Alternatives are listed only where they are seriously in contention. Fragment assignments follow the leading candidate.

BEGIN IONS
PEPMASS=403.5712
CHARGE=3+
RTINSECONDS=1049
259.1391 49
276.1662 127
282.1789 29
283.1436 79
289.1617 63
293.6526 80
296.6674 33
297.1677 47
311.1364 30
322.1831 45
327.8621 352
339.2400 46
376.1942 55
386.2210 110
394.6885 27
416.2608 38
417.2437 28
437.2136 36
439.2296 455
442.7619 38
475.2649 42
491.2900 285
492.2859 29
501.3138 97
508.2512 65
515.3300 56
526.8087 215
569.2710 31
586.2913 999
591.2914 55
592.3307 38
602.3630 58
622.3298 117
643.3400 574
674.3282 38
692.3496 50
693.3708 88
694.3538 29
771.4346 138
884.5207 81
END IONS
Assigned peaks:
643.3400  y5+
327.8621  y8+++
491.2900  y8++
526.8087  y9++
771.4346  y6+
386.2210  y6++
884.5207  y7+
339.2400  int PLK
442.7619  y7++
282.1789  int APL
417.2437  y3+
Plausible peptides:
- GVAPLKPELER | confident, 99%
Theoretical neutral mass: 1207.6925 Da
Precursor mass error: -0.6 ppm
Explained intensity: 39%
Bond coverage: 6 of 10
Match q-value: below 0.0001
Order not shown by the fragments: G1-V2, P7-E8, L9-R11

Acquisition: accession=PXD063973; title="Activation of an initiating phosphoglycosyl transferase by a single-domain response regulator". This sample is of Myxococcus xanthus DK 1622 origin. The sample: strain: DK1622 background; material: cells. Proteins were digested with trypsin. Fragmentation: HCD; instrument: Orbitrap Exploris 480.